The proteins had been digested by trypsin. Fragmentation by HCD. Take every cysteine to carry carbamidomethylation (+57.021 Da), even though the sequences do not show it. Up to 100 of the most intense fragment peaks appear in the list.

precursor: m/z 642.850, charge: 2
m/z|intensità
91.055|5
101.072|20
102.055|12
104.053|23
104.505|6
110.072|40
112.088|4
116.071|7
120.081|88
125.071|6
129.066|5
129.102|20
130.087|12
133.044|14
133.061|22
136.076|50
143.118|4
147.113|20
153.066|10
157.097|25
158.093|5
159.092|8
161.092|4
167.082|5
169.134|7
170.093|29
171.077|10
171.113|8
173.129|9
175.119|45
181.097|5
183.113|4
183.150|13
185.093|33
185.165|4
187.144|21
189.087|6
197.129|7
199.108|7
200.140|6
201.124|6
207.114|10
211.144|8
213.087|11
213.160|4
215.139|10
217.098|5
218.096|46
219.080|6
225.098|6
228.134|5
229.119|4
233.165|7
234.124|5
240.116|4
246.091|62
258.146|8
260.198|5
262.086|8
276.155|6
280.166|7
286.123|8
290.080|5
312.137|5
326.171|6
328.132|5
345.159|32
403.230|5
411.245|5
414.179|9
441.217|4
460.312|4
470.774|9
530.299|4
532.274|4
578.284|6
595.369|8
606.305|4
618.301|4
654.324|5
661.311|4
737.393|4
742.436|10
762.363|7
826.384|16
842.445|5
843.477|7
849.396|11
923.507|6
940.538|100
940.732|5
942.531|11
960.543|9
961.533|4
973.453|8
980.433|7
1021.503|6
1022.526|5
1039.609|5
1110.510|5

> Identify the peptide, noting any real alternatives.
NMVPTFALVHR [very strong, 99%]

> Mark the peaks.
- Imm-M, 104.053
- Imm-H, 110.072
- Imm-R-NH3, 112.088
- Imm-F, 120.081
- y1-NH3, 158.093
- internal-VP-CO, 169.134
- internal-PT-CO, 171.113
- y1, 175.119
- internal-PT-H2O, 181.097
- internal-LV-CO, 185.165
- internal-VP, 197.129
- internal-PT, 199.108
- internal-LV, 213.160
- a2, 218.096
- b2, 246.091
- b3-NH3, 328.132
- b3, 345.159
- y3, 411.245
- y8^2, 470.774
- internal-PTFAL, 530.299
- y5, 595.369
- y6, 742.436
- y7, 843.477
- y8-NH3, 923.507
- y8, 940.538
- y9, 1039.609

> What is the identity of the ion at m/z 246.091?
That's b2 at m/z 246.091, in other words the first 2 residues (NM), charge 1+.

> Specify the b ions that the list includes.
b2 and b3.

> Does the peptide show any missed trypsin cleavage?
No missed sites.